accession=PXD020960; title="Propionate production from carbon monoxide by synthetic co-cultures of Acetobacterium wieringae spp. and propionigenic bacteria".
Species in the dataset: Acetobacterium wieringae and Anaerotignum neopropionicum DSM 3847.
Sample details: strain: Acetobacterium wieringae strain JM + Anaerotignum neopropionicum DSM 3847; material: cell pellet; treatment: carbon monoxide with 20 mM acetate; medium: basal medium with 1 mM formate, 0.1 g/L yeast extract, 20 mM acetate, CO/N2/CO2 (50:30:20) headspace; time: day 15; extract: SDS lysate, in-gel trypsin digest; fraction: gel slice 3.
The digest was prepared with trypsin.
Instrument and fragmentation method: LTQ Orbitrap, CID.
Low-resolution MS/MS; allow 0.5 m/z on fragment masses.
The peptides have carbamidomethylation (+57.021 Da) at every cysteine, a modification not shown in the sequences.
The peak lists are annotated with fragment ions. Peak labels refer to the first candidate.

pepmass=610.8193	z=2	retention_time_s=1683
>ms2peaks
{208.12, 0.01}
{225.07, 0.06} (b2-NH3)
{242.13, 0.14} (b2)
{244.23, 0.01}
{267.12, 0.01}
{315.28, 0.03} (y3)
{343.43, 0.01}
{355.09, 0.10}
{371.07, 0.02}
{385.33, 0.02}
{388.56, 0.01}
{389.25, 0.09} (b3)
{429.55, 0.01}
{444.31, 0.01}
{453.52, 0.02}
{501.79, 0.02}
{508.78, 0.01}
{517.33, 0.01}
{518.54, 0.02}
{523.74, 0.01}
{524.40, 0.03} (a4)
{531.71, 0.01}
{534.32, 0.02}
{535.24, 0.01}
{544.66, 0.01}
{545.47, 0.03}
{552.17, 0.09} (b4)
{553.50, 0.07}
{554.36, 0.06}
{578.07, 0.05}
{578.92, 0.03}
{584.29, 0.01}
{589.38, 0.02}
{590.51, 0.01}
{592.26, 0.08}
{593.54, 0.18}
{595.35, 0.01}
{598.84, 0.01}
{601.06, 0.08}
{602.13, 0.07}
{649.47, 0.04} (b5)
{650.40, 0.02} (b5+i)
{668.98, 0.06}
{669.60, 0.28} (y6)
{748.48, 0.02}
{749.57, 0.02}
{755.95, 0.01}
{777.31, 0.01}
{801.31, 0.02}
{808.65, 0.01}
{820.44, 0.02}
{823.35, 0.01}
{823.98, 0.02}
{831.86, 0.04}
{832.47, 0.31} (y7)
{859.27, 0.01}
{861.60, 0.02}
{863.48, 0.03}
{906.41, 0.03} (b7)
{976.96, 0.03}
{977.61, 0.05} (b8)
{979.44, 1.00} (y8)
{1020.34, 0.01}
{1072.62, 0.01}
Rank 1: LQFYPQEAPK
Confidence in the match: 99%
Runners-up: -
Modified residues: none
Calculated mass: 1219.6237 Da
Precursor mass error: +0.3 ppm
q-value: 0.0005
Order not fixed by the main ion series: L1-Q2, Q6-E7, P9-K10